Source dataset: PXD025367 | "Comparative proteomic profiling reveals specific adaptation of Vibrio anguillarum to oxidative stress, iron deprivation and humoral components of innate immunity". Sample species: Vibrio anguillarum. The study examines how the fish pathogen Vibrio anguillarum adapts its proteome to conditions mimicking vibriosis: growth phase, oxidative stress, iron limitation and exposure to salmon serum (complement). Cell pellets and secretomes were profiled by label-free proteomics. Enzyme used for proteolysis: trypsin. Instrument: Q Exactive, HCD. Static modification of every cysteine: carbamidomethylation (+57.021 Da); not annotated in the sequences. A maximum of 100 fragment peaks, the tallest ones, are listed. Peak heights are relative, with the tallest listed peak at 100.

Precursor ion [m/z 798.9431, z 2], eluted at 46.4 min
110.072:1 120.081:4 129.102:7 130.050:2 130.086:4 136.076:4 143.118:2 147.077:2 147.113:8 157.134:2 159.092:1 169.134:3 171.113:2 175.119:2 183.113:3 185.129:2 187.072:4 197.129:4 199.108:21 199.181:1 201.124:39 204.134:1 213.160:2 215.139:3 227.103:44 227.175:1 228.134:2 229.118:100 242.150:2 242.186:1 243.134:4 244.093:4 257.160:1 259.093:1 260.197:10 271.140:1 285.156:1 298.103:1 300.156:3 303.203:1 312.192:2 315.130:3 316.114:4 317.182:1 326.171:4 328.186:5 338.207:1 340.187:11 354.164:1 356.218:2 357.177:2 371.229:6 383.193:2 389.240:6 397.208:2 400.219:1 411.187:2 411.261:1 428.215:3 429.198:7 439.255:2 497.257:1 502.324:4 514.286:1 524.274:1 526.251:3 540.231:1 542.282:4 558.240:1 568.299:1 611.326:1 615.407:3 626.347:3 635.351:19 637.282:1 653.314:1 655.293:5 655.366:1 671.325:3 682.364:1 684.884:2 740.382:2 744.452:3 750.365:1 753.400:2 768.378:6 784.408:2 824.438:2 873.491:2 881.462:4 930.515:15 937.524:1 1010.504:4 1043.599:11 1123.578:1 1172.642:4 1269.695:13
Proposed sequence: VEVPEIGEELIELK
Estimated probability: 0.99
Close rivals: nothing close
Modifications: none
Elemental formula: C72H121N15O25
Backbone bonds with an ion: 12 of 13
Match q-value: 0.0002
Protein match: Transcription termination/antitermination protein NusA (nusA, A0A191W1R1)
Order not shown by the fragments: V1-E2
Fragment annotation:
  147.113 y1
  260.197 y2
  389.240 y3
  502.324 y4
  615.407 y5
  744.452 y6
  873.491 y7
  930.515 y8
  1043.599 y9
  1172.642 y10
  1269.695 y11
  635.351 y11 2+
  684.884 y12 2+
  229.118 b2
  328.186 b3
  129.102 y1-H2O
  130.086 y1-NH3
  242.186 y2-H2O
  371.229 y3-H2O
  626.347 y11-H2O 2+
  201.124 a2
  143.118 internal IG-CO
  169.134 internal VP-CO
  171.113 internal IG
  187.072 internal GE
  197.129 internal VP
  199.108 internal PE-CO
  199.181 internal LI-CO
  215.139 internal EI-CO
  227.103 internal PE
  227.175 internal LI
  243.134 internal EI
  259.093 internal EE
  298.103 internal GEE-H2O
  300.156 internal EIG
  316.114 internal GEE
  326.171 internal EVP
  338.207 internal ELI-H2O
  340.187 internal PEI
  356.218 internal ELI
  397.208 internal PEIG
  429.198 internal EIGE
  439.255 internal VPEI
  526.251 internal PEIGE
  655.293 internal PEIGEE